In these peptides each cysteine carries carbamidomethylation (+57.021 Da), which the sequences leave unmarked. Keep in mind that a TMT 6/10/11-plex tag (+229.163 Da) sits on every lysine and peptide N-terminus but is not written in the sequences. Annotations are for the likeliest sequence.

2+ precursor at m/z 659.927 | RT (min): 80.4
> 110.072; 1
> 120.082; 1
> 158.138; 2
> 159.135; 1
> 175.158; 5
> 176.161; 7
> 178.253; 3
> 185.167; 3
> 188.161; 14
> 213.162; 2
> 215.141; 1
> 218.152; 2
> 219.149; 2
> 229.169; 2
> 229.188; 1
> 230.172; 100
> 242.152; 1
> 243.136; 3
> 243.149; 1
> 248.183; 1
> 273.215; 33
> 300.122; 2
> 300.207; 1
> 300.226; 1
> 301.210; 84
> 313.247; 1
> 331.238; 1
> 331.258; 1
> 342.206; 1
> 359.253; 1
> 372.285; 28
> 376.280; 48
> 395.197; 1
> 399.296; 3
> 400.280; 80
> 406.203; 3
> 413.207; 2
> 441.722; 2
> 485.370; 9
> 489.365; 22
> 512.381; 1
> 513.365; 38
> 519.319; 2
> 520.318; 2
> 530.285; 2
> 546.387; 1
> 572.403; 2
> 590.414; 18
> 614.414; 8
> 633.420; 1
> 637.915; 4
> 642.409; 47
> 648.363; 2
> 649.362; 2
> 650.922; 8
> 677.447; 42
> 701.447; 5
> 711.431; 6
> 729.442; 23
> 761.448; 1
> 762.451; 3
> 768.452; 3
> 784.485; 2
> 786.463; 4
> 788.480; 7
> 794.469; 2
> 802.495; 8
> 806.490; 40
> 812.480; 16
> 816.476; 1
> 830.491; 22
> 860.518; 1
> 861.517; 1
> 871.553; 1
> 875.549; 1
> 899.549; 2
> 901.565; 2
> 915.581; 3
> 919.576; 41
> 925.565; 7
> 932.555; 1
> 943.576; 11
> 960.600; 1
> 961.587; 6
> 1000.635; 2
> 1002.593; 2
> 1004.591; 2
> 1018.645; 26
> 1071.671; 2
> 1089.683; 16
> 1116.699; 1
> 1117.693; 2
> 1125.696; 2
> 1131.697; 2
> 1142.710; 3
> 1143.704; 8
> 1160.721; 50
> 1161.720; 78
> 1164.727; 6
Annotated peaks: y1 +K (376.28), y2 +L (489.37), y3 +T (590.41), y4 +S (677.45), y5 +E (806.49), y6 +I (919.58), y7 +V (1018.65), b1 +A (301.21), b2 +V (400.28), b3 +I (513.37), b4 +E (642.41), b5 +S (729.44), b6 +T (830.49), b7 +L (943.58), y1-17 (359.25), y3-18 (572.40), y5-18 (788.48), y6-18 (901.57), y7-18 (1000.64), b5-18 (711.43), b6-18 (812.48), b7-18 (925.57), a1 (273.22), a2 (372.29), a3 (485.37), a4 (614.41), a5 (701.45), a6 (802.50), a7 (915.58), p-18^2+ (650.92), int VI-28 (185.17), int VI (213.16), int TL (215.14), int IE (243.14), int VIE (342.21), cleaved tag (230.17)
Top candidate: AVIESTLK (confident, 99%)
Modifications: only the fixed ones
Formula: C54[13C]8H109N11[15N]2O17
Theoretical neutral mass: 1317.8273 Da
Matched intensity: 73%
Cleavages seen: 7 of 7
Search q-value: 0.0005
Species: Desulfitobacterium hafniense
Observed mass: 1317.839 Da
Order taken from the database: none

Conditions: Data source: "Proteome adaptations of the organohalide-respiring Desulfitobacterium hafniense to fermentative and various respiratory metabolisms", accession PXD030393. Organism(s): Desulfitobacterium hafniense DCB-2. Conditions of this sample: strain: DCB-2; material: cells; extract: OFF-Gel peptide fraction; fraction: 05. The protease used was trypsin. Acquisition: HCD on Orbitrap Fusion Lumos.